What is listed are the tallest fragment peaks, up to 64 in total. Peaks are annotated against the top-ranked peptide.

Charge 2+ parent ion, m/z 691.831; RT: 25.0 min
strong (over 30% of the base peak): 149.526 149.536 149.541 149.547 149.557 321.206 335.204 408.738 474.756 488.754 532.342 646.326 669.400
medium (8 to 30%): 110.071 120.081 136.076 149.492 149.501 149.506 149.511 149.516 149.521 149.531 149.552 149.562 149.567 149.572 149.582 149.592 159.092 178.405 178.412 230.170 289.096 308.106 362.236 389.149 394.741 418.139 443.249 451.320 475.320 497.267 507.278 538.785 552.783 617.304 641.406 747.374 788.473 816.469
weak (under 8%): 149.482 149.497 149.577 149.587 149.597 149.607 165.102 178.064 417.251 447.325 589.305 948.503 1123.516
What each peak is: [(362.236, "b1 +(+304.21)-G"), (475.320, "b2 +I"), (532.342, "b3 +G"), (669.400, "b4 +H"), (335.204, "b4++"), (816.469, "b5 +F"), (408.738, "b5++"), (488.754, "b6++ +C(+57.02)"), (552.783, "b7++ +Q"), (617.304, "b8++ +E"), (389.149, "y3-H2O"), (447.325, "a2"), (641.406, "a4"), (788.473, "a5"), (418.139, "int. C(+57.02)QE"), (110.071, "imm. H"), (120.081, "imm. F")]
Assignment: (+304.21)-GIGHFC(+57.02)QEM
Chance of being right: 99%
Modifications: a TMTpro tag on the N-terminus and carbamidomethylation on C6
Bond coverage: 8 of 8
Protein: Serine dehydratase-like (SDSL, Q96GA7)
Order not fixed by the main ion series: none

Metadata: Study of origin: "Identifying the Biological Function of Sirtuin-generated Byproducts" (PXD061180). organism=Homo sapiens. Experimental condition: strain: HCT116; material: cell lysate; extract: soluble fraction after 48-58 °C heat gradient; multiplexed treatments: water control, O-acetyl-ADP-ribose, ADP-ribose, nicotinamide, NAD, AMP (1 mM each). For digestion, trypsin was used. Spectra were acquired by HCD fragmentation; the instrument was Orbitrap Fusion Lumos.